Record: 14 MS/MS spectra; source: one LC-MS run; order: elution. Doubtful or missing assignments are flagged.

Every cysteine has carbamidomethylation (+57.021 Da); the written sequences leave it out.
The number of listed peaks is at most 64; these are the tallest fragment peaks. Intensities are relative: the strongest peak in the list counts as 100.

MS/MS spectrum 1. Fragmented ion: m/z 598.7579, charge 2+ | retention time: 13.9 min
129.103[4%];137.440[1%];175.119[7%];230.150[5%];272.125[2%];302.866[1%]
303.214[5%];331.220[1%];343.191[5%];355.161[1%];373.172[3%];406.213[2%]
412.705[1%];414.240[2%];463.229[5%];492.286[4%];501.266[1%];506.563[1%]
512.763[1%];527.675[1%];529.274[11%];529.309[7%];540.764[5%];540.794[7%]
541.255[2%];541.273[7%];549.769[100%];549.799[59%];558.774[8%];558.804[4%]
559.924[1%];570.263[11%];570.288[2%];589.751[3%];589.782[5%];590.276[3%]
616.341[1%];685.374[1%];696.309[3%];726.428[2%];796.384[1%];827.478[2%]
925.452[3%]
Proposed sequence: RSAEGS[Phospho]PGAER (weak, 55%)
Peak identities: 175.12 y1; 355.16 internal-PGAE; 529.27 y5; 549.77 parent-H3PO4++; 570.26 b6-H3PO4; 589.75 parent-H2O++

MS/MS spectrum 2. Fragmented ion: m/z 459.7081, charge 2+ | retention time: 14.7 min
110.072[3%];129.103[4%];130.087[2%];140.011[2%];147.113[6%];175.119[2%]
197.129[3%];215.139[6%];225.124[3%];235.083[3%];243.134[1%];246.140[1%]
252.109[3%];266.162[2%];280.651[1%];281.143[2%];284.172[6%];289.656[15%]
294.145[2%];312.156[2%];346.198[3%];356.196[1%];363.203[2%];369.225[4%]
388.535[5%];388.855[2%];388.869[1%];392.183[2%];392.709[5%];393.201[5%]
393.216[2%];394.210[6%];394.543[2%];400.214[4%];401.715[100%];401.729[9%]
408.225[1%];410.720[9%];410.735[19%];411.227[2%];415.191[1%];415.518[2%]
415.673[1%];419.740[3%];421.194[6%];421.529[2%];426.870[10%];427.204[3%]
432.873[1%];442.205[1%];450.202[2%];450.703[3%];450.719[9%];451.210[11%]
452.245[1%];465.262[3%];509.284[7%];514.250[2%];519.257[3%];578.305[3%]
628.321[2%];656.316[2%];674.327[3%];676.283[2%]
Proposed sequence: ELS[Phospho]PQHK (very strong, 99%)
Modified residues: phosphorylation on S3; Formula: C36H60N11O15P; Theoretical neutral mass: 917.4008 Da; Intensity explained: 24%; Organism: Homo sapiens; Residues the ladder does not order: E1-L2, P4-Q5
Peak identities: 110.07 H immonium; 129.10 y1-H2O; 130.09 y1-NH3; 147.11 y1; 215.14 a2; 225.12 b2-H2O; 243.13 b2; 266.16 y2-H2O; 284.17 y2; 289.66 y5-H3PO4++; 312.16 b3-H3PO4; 346.20 y6-H3PO4++; 410.72 parent-H3PO4++; 450.70 parent-H2O++; 509.28 y4; 578.31 y5-H3PO4; 674.33 b6-H3PO4; 676.28 y5

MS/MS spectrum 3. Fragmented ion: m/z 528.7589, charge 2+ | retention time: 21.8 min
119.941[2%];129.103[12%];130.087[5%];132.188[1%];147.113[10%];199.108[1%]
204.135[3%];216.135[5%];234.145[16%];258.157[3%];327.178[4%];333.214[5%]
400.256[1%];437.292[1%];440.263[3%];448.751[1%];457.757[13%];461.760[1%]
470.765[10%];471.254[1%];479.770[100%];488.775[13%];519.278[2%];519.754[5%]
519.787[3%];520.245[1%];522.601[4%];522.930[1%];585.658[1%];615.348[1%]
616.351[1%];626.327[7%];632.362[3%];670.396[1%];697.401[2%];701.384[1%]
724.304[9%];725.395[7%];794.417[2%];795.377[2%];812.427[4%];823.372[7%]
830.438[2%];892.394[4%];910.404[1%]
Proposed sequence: RTS[Phospho]LGEVSK (very strong, 98%)
Modified residues: phosphorylation on S3; Formula: C40H74N13O18P; Theoretical neutral mass: 1055.5012 Da; Intensity explained: 76%; Organism: Homo sapiens; Residues the ladder does not order: R1-T2, G5-E6
Peak identities: 129.10 y1-H2O; 130.09 y1-NH3; 147.11 y1; 216.14 y2-H2O; 234.15 y2; 258.16 b2; 327.18 b3-H3PO4; 333.21 y3; 440.26 b4-H3PO4; 479.77 parent-H3PO4++; 519.28 y5; 519.75 parent-H2O++; 520.25 parent-NH3++; 626.33 b6-H3PO4; 632.36 y6; 701.38 y7-H3PO4; 724.30 b6; 725.40 b7-H3PO4; 795.38 a7; 812.43 b8-H3PO4; 823.37 b7; 892.39 b8-H2O; 910.40 b8

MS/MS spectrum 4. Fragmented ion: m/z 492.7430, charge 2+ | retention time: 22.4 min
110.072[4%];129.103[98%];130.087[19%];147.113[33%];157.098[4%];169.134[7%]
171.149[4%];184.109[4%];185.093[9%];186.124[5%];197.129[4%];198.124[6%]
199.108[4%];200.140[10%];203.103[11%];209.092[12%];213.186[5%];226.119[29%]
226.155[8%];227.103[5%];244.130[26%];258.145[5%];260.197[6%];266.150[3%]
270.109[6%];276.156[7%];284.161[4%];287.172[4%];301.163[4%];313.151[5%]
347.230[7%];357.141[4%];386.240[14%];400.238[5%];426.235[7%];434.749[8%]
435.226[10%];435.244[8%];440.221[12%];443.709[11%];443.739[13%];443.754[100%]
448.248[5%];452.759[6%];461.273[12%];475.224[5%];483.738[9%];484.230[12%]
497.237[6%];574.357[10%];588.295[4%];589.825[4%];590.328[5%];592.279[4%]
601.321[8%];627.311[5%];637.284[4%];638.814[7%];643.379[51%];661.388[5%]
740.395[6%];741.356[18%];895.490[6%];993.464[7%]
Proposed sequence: DKS[Phospho]INSLK (very strong, 99%)
Modified residues: phosphorylation on S3; Formula: C38H70N11O17P; Theoretical neutral mass: 983.4689 Da; Intensity explained: 64%; Organism: Homo sapiens; Residues the ladder does not order: none
Peak identities: 129.10 y1-H2O; 130.09 y1-NH3; 147.11 y1; 226.12 b2-H2O; 227.10 b2-NH3; 244.13 b2; 260.20 y2; 313.15 b3-H3PO4; 347.23 y3; 386.24 y7-H3PO4++; 426.24 b4-H3PO4; 435.23 y7++; 443.75 parent-H3PO4++; 461.27 y4; 483.74 parent-H2O++; 484.23 parent-NH3++; 574.36 y5; 627.31 b6-H3PO4; 643.38 y6-H3PO4; 740.40 b7-H3PO4; 741.36 y6

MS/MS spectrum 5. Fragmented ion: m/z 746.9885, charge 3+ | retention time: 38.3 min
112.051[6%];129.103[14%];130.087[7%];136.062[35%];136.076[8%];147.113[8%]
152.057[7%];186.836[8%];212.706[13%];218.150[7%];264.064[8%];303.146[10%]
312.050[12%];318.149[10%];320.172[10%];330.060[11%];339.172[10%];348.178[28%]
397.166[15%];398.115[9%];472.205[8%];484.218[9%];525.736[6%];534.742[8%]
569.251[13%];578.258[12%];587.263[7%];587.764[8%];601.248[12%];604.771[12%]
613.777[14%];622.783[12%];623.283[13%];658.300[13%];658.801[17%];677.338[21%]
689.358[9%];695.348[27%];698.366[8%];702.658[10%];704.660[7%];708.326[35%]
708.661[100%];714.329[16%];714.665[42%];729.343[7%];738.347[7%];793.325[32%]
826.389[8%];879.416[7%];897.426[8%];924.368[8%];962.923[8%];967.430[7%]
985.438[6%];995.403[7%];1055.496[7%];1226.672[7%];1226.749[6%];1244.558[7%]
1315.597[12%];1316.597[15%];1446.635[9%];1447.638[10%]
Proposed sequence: YRPGYSSSSTSAAMPHS[Phospho]SSAK (weak, 40%); alternatively YRPGYSSSSTSAAMPHSS[Phospho]SAK (very weak, 25%); alternatively YRPGYSSSSTSAAMPHSSS[Phospho]AK (very weak, 20%)
Organism: Homo sapiens
Peak identities (first sequence): 129.10 y1-H2O; 130.09 y1-NH3; 136.08 Y immonium; 147.11 y1; 218.15 y2; 303.15 b2-NH3; 320.17 b2; 348.18 y7-H3PO4++; 397.17 y7++; 484.22 b9-H2O++; 534.74 b10-H2O++; 578.26 b11-H2O++; 587.26 b11++; 587.76 b11++ isotope; 613.78 b12-H2O++; 622.78 b12++; 623.28 b12++ isotope; 658.30 b13++; 658.80 b13++ isotope; 695.35 y7-H3PO4; 714.33 parent-H3PO4+++; 793.33 y7; 826.39 y8-H3PO4; 897.43 y9-H3PO4; 924.37 y8; 967.43 b9-H2O; 985.44 b9; 995.40 y9; 1055.50 y11-H3PO4; 1244.56 b12; 1315.60 b13; 1316.60 b13 isotope; 1446.64 b14; 1447.64 b14 isotope

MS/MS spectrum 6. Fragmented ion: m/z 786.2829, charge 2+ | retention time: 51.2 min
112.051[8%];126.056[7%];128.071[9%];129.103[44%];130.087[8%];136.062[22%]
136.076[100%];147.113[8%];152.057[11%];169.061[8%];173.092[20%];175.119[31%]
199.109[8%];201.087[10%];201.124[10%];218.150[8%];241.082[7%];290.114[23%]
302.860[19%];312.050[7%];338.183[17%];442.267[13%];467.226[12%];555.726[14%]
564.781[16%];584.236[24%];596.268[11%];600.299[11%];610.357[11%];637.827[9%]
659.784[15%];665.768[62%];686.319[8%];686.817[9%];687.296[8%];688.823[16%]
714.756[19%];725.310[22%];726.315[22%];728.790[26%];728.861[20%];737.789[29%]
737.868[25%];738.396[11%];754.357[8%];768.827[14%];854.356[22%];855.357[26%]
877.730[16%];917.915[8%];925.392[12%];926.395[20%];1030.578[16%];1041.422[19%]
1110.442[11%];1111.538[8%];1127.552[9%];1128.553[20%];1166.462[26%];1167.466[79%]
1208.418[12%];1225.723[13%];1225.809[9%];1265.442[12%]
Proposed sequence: GSYGS[Phospho]DAEEEEYR (strong, 95%)
Modified residues: phosphorylation on S5; Formula: C61H87N16O31P; Theoretical neutral mass: 1570.5461 Da; Intensity explained: 24%; Organism: Homo sapiens; Residues the ladder does not order: G1-D6
Peak identities: 136.08 Y immonium; 175.12 y1; 290.11 b3-H2O; 338.18 y2; 467.23 y3; 596.27 y4; 725.31 y5; 854.36 y6; 925.39 y7; 1166.46 y10-H3PO4

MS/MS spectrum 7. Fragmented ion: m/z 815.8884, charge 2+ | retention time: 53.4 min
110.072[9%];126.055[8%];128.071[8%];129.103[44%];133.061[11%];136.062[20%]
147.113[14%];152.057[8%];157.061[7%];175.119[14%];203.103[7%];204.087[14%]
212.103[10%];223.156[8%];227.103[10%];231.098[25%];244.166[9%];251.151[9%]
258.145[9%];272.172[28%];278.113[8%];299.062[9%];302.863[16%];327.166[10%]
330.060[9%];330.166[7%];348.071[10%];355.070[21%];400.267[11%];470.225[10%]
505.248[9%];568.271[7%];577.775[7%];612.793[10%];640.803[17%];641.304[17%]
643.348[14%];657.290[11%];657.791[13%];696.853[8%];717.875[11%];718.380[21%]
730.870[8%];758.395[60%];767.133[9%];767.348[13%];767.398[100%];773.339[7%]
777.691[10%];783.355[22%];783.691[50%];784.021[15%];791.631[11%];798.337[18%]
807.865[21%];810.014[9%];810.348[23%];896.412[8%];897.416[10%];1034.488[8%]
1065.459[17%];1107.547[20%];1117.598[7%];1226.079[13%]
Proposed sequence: TEVS[Phospho]SSIYFHKPR (very weak, 30%); alternatively TEVSSS[Phospho]IYFHKPR (very weak, 20%); alternatively TEVSS[Phospho]SIYFHKPR (very weak, 20%); alternatively TEVSSSIY[Phospho]FHKPR (very weak, 15%)
Organism: Homo sapiens
Peak identities (first sequence): 110.07 H immonium; 175.12 y1; 203.10 a2; 231.10 b2; 272.17 y2; 330.17 b3; 400.27 y3

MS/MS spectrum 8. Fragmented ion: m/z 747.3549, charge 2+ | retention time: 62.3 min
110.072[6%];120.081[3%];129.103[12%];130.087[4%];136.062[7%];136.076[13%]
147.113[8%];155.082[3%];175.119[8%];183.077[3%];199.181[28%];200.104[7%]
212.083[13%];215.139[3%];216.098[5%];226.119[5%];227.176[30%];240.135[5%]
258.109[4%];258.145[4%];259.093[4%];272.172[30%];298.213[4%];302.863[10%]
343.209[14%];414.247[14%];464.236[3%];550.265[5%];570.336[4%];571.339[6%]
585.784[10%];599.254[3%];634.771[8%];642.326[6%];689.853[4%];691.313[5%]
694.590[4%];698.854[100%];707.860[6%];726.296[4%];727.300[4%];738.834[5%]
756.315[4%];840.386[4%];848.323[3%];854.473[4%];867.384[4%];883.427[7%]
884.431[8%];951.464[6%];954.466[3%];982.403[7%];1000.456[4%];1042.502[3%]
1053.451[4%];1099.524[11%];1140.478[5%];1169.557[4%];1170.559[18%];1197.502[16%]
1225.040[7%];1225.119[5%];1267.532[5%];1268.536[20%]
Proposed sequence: ILAGSADS[Phospho]EGVAAPR (very strong, 98%)
Modified residues: phosphorylation on S8; Formula: C59H101N18O25P; Theoretical neutral mass: 1492.6923 Da; Intensity explained: 28%; Organism: Homo sapiens; Residues the ladder does not order: G4-E9, G10-V11
Peak identities: 175.12 y1; 199.18 a2; 216.10 internal-AGS; 227.18 b2; 240.14 internal-AAP; 272.17 y2; 298.21 b3; 343.21 y3; 414.25 y4; 570.34 y6; 738.83 parent-NH3++; 954.47 y10-H3PO4; 1169.56 y13-H3PO4; 1267.53 y13

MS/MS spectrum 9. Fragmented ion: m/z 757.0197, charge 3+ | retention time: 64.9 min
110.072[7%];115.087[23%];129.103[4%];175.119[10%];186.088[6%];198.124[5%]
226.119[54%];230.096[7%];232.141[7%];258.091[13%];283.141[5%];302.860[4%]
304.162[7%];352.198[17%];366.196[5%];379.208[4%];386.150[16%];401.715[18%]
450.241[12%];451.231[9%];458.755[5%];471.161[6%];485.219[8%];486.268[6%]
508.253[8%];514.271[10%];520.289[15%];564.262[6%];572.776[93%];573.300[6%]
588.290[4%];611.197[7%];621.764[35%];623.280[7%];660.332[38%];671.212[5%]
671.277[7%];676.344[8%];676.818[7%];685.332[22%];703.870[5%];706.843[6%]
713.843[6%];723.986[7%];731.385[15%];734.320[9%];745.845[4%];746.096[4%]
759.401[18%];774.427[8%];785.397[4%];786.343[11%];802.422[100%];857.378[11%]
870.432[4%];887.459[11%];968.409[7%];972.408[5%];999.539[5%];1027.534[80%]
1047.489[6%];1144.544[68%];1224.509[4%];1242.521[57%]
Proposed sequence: TLHPAPNAPQPCQVSSLS[Phospho]ER (strong, 95%); alternatively TLHPAPNAPQPCQVSS[Phospho]LSER (very weak, 5%)
Modified residues: phosphorylation on S18; Formula: C92H150N29O34PS; Theoretical neutral mass: 2268.0358 Da; Intensity explained: 86%; Organism: Homo sapiens; Residues the ladder does not order: T1-H3, P4-A5, P6-N7, P11-Q13, V14-S15, S16-L17
Peak identities (first sequence): 110.07 H immonium; 175.12 y1; 186.09 internal-NA; 198.12 internal-PQ-CO; 226.12 internal-PQ; 230.10 internal-PC-CO; 258.09 internal-PC; 283.14 internal-APN; 304.16 y2; 352.20 b3; 366.20 b7++; 386.15 internal-QPC; 401.72 b8++; 450.24 b9++; 451.23 internal-PAPNA; 471.16 y3; 485.22 internal-PCQV; 486.27 y4-H3PO4; 508.25 internal-PNAPQ; 514.27 b10++; 520.29 b5; 572.78 y10-H3PO4++; 573.30 y5-H3PO4; 621.76 y10++; 660.33 y6-H3PO4; 671.28 y5; 685.33 y12-H3PO4++; 706.84 b13++; 731.39 b7; 734.32 y12++; 759.40 y7-H3PO4; 774.43 a8; 785.40 b8-NH3; 802.42 b8; 857.38 y7; 887.46 y8-H3PO4; 968.41 y8-NH3; 999.54 a10; 1027.53 b10; 1047.49 y9-H3PO4; 1144.54 y10-H3PO4; 1224.51 y10-H2O; 1242.52 y10

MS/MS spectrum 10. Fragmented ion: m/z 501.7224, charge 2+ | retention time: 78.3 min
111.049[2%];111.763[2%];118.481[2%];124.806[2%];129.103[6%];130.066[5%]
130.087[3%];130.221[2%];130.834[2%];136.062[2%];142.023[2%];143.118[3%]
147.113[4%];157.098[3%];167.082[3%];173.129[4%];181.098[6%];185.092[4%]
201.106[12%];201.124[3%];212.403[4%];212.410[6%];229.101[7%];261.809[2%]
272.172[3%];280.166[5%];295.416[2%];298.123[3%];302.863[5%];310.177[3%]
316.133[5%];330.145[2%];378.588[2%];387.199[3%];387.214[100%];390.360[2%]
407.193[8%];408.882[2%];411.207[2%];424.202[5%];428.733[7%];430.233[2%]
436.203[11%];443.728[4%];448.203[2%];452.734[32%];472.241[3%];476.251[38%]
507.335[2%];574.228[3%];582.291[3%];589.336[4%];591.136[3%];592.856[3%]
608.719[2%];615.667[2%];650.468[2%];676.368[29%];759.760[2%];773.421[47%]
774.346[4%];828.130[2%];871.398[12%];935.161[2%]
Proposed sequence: MPSLPS[Phospho]YK (very strong, 99%)
Modified residues: phosphorylation on S6; Formula: C42H68N9O15PS; Theoretical neutral mass: 1001.4293 Da; Intensity explained: 74%; Organism: Homo sapiens; Residues the ladder does not order: P5-S6
Peak identities: 129.10 y1-H2O; 130.09 y1-NH3; 147.11 y1; 157.10 internal-PS-CO; 167.08 internal-PS-H2O; 173.13 internal-SL-CO; 185.09 internal-PS; 201.11 a2; 201.12 internal-SL; 229.10 b2; 298.12 b3-H2O; 310.18 y2; 316.13 b3; 387.21 y7-H3PO4++; 411.21 b4-H2O; 436.20 y7++; 452.73 parent-H3PO4++; 476.25 y4-H3PO4; 574.23 y4; 589.34 y5-H3PO4; 676.37 y6-H3PO4; 773.42 y7-H3PO4; 774.35 y6; 871.40 y7

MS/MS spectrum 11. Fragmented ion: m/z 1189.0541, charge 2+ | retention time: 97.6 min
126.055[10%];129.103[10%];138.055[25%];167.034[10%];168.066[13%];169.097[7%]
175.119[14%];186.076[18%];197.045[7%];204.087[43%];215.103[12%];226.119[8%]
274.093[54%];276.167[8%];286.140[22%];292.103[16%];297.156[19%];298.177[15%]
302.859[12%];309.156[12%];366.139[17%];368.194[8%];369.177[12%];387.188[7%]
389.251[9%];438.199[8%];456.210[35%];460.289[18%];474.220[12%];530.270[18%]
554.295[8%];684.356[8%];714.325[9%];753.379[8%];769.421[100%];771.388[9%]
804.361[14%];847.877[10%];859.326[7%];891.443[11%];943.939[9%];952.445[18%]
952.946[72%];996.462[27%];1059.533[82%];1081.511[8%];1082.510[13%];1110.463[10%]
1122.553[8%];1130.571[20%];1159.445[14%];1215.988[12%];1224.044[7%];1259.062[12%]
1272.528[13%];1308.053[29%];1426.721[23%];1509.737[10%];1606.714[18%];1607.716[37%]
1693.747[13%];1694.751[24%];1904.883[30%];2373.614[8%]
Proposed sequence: DVATSPISPTENNTT[Phospho]PPDALTR (moderate, 80%); alternatively DVATSPISPTENNT[Phospho]TPPDALTR (very weak, 15%)
Organism: Homo sapiens
Peak identities (first sequence): 175.12 y1; 215.10 b2; 276.17 y2; 286.14 b3; 298.18 internal-SPI; 369.18 b4-H2O; 387.19 b4; 389.25 y3; 456.21 b5-H2O; 460.29 y4; 474.22 b5; 684.36 b7; 753.38 b8-H2O; 769.42 y7; 771.39 b8; 943.94 y17-NH3++; 952.45 y17++; 1606.71 y14; 1693.75 y15; 1694.75 y15 isotope

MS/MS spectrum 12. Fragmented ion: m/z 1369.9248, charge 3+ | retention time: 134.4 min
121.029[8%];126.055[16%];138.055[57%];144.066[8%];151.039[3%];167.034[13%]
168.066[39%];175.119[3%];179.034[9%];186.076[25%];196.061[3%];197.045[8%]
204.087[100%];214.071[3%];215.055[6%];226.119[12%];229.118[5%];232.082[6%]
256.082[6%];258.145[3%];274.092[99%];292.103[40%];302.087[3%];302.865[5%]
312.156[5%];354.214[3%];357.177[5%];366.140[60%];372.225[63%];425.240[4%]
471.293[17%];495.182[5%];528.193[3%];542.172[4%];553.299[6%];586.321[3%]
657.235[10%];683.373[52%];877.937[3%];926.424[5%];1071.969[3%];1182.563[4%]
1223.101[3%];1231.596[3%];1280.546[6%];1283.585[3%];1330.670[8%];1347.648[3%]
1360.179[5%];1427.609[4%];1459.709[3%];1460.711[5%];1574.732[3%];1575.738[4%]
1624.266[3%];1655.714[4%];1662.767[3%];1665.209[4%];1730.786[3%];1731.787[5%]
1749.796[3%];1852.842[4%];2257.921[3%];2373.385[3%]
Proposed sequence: VEQPVPDHSELVEDSS[Phospho]PDSEPVDLFSDDS[Phospho]IPDVPQK (weak, 40%); alternatively VEQPVPDHSELVEDSS[Phospho]PDSEPVDLFS[Phospho]DDSIPDVPQK (very weak, 15%); alternatively VEQPVPDHSELVEDS[Phospho]SPDSEPVDLFSDDS[Phospho]IPDVPQK (very weak, 10%); alternatively VEQPVPDHSELVEDSSPDS[Phospho]EPVDLFSDDS[Phospho]IPDVPQK (very weak, 10%)
Peak identities (first sequence): 229.12 b2; 258.15 y2-NH3; 312.16 internal-VPD; 354.21 y3-H2O; 357.18 b3; 372.23 y3; 425.24 internal-PVDL; 471.29 y4; 553.30 b5; 586.32 y5; 683.37 y6; 926.42 y16++; 1182.56 y11-H3PO4; 1231.60 b11; 1280.55 y11; 1330.67 b12; 1427.61 y12; 1459.71 b13; 1460.71 b13 isotope; 1574.73 b14; 1575.74 b14 isotope; 1655.71 y14; 1730.79 b16-H3PO4; 1731.79 b16-H3PO4 isotope

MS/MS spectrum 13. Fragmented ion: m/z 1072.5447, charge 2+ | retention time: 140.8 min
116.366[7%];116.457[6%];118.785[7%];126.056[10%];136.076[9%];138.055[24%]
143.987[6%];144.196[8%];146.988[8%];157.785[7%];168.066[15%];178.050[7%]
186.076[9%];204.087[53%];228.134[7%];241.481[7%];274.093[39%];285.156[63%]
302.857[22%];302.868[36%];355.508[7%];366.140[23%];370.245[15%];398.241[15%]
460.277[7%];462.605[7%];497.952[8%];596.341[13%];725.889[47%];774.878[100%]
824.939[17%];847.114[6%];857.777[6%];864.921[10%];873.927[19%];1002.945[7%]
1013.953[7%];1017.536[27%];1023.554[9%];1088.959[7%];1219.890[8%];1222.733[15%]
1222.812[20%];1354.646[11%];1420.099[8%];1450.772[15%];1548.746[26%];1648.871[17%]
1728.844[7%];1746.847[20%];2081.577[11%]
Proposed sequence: GINLPTPPGLS[Phospho]PGDLDVFVR (strong, 90%)
Modified residues: phosphorylation on S11; Formula: C94H151N24O31P; Theoretical neutral mass: 2143.0715 Da; Intensity explained: 51%; Organism: Homo sapiens; Residues the ladder does not order: G1-N3, P5-T6, G9-S11, P12-R20
Peak identities: 228.13 internal-IN; 285.16 b3; 370.25 a4; 398.24 b4; 596.34 b6; 725.89 y14-H3PO4++; 774.88 y14++; 824.94 y16-H3PO4++; 864.92 y16-H2O++; 873.93 y16++; 1017.54 y9; 1023.55 parent-H3PO4++; 1354.65 y12; 1450.77 y14-H3PO4; 1548.75 y14; 1648.87 y16-H3PO4; 1728.84 y16-H2O; 1746.85 y16

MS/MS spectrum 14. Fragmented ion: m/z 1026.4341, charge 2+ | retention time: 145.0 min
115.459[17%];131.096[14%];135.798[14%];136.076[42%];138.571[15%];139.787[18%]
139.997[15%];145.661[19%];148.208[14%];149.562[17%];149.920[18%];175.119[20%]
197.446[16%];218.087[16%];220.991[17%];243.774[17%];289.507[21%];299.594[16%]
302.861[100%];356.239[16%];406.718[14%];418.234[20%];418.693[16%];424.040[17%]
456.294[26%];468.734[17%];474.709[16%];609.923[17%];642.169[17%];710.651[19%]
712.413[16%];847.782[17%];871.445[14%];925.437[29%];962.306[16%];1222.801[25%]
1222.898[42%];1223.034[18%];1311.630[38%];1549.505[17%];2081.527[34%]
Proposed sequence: [Acetyl]-S[Phospho]SSEEVSWISWFCGLR (moderate, 70%); alternatively [Acetyl]-SS[Phospho]SEEVSWISWFCGLR (very weak, 10%); alternatively [Acetyl]-SSS[Phospho]EEVSWISWFCGLR (very weak, 10%)
Organism: Homo sapiens
Peak identities (first sequence): 175.12 y1; 642.17 b5; 925.44 y7; 1311.63 y10

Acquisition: This sample is of Homo sapiens origin. The sample: material: brain tissue, entorhinal cortex; clinical group: Alzheimer's disease (Braak stage III-IV); extract: Fe(III)-IMAC phosphopeptide enrichment. The sample was digested using trypsin. MS instrument: Q Exactive HF | fragmentation: HCD.